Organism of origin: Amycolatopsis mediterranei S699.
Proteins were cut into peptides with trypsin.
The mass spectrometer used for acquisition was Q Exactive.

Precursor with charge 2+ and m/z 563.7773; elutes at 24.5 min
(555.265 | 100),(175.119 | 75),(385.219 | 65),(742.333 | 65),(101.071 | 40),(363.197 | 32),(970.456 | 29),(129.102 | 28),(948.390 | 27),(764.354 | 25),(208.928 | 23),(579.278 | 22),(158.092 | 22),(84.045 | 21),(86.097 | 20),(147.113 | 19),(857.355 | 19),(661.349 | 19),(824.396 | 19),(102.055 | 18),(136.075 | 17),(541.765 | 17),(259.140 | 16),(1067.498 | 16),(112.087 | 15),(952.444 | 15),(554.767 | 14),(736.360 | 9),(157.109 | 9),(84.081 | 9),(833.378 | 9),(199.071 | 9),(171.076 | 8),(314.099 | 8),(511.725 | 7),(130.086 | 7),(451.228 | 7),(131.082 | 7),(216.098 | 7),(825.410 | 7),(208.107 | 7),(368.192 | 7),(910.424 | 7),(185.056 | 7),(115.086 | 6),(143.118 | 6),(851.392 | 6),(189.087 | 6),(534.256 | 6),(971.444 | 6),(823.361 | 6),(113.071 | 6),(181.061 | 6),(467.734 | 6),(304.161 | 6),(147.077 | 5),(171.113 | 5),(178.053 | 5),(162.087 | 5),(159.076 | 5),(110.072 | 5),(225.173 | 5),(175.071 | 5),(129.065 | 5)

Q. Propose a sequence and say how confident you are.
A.
#1 RLDYSESTR: 99%

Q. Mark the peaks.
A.
immonium E-H2O: 84.045
immonium L/I: 86.097
immonium E: 102.055
immonium R-NH3: 112.087
immonium Y: 136.075
y(1)-H2O: 157.109
y(1)-NH3: 158.092
internal-ST-H2O: 171.076
y(1): 175.119
internal-ST: 189.087
y(2)-NH3: 259.140
y(3): 363.197
b(3)-NH3: 368.192
b(3): 385.219
precursor-H2O++: 554.767
precursor-NH3++: 555.265
y(5): 579.278
a(6): 736.360
y(6): 742.333
b(6): 764.354
b(7)-H2O: 833.378
b(7): 851.392
y(7): 857.355
b(8): 952.444
y(8): 970.456

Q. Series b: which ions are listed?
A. b3, b6, b7 and b8.

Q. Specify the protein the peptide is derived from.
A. TetR family transcriptional regulator (RAM_11015, A0A9R0U7J8), residues 5 to 13.

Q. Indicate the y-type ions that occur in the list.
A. y1, y3, y5, y6, y7 and y8.